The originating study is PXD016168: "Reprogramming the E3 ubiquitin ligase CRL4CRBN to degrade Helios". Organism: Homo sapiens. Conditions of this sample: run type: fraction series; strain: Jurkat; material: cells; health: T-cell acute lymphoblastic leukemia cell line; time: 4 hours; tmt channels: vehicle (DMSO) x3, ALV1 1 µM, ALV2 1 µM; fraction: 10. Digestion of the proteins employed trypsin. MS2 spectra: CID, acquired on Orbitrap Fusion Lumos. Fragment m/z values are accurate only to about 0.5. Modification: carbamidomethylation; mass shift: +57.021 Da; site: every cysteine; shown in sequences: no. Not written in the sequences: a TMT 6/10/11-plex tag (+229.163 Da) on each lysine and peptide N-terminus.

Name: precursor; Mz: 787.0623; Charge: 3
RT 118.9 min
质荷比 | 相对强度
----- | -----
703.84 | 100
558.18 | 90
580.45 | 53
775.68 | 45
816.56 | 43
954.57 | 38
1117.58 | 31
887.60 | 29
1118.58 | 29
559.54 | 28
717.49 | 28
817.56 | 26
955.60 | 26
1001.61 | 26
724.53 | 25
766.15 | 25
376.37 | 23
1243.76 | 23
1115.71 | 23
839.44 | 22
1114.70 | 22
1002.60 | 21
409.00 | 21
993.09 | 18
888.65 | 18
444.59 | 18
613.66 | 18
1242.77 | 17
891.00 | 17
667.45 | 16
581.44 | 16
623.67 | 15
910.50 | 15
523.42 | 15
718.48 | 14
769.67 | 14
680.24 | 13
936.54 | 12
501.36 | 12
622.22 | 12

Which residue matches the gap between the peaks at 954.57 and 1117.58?
A residue mass of 163.06, that of tyrosine (Y), matches the observed gap of 163.01.

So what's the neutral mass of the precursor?
(m/z − 1.00728) × 3 = 2358.165 Da.

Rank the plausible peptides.
MQEVVANLQYDDGSGM(+15.99)K
Certainty: 0.99

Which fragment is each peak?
{"376.37": "y1", "409.00": "b5²⁺", "523.42": "y2", "558.18": "b8²⁺", "559.54": "y8²⁺", "580.45": "y3", "581.44": "y3 iso1", "622.22": "b9²⁺", "623.67": "y9²⁺", "667.45": "y4", "680.24": "y10²⁺", "703.84": "b10²⁺", "717.49": "b4", "718.48": "b4 iso1", "724.53": "y5", "816.56": "b5", "817.56": "b5 iso1", "839.44": "y6", "887.60": "b6", "888.65": "b6 iso1", "954.57": "y7", "955.60": "y7 iso1", "1001.61": "b7", "1114.70": "b8", "1117.58": "y8", "1242.77": "b9"}

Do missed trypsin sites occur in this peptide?
Missed cleavages: none.

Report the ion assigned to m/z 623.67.
The ion y9²⁺ gives the peak at m/z 623.67; it corresponds to the last 9 residues (QYDDGSGMK), charge 2+.

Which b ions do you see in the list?
b4, b5, b6, b7, b8, b9 and b10.